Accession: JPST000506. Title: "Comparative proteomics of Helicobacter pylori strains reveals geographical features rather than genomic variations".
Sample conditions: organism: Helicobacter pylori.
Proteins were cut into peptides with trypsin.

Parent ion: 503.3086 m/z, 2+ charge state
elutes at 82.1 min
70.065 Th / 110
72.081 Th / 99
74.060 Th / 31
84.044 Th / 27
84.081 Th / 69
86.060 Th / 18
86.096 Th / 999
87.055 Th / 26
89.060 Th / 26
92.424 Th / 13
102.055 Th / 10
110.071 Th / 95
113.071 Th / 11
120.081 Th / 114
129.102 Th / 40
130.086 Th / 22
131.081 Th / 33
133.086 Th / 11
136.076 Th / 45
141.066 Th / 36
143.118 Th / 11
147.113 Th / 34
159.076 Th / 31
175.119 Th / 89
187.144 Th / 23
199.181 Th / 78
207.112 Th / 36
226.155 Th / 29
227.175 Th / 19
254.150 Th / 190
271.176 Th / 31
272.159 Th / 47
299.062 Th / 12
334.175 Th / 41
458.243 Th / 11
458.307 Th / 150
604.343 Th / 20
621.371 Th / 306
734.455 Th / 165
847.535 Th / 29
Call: GTIIYGLIR (confidence 0.50); alternatively GTIIYGIIR (confidence 0.50)
Matched peaks under the best match:
175.119,y1
458.307,y4
621.371,y5
734.455,y6
847.535,y7
159.076,b2
272.159,b3
271.176,y2-NH3
604.343,y5-NH3
141.066,b2-H2O
254.150,b3-H2O
131.081,a2
199.181,internal II-CO
227.175,internal II
334.175,internal IYG
74.060,immonium T
86.096,immonium L/I
136.076,immonium Y